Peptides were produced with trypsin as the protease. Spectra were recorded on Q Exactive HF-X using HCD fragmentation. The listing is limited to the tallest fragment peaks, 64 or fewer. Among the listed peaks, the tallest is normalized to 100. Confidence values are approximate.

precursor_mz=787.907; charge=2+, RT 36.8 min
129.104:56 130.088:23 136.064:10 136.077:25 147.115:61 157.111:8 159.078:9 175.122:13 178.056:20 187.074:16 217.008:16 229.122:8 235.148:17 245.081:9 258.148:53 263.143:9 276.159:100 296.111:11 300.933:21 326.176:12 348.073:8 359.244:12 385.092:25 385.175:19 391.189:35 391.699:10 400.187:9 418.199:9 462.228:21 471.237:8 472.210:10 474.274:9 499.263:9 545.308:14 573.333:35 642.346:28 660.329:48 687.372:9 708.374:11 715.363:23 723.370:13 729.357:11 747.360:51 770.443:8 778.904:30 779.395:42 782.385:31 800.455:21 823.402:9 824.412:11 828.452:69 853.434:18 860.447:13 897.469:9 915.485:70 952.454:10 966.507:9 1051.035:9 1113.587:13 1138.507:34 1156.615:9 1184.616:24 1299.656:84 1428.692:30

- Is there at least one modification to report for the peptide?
  The answer is no.

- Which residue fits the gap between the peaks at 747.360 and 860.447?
  The peaks are 113.087 apart, matching leucine or isoleucine (L/I) with residue mass 113.084.

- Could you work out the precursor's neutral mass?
  The m/z less the proton mass (1.00728), all multiplied by 2, is 1573.799 Da.

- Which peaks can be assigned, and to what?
  147.115 is y1 | 276.159 is y2 | 391.189 is y3 | 462.228 is y4 | 660.329 is y6 | 747.360 is y7 | 860.447 is y8 | 471.237 is b4 | 715.363 is b6 | 828.452 is b7 | 915.485 is b8 | 1113.587 is b10 | 1184.616 is b11 | 1299.656 is b12 | 1428.692 is b13 | 129.104 is y1-H2O | 130.088 is y1-NH3 | 258.148 is y2-H2O | 729.357 is y7-H2O | 897.469 is b8-H2O | 687.372 is a6 | 800.455 is a7 | 778.904 is precursor-H2O(2+) | 779.395 is precursor-NH3(2+) | 159.078 is int AD-CO | 187.074 is int AD | 245.081 is int DE | 385.175 is int PTAD

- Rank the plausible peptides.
  RGQEMIISPTADEK [99%]

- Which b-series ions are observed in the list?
  b4, b6, b7, b8, b10, b11, b12 and b13.

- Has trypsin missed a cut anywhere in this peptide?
  1 missed, following R1.

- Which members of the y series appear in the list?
  y1, y2, y3, y4, y6, y7 and y8.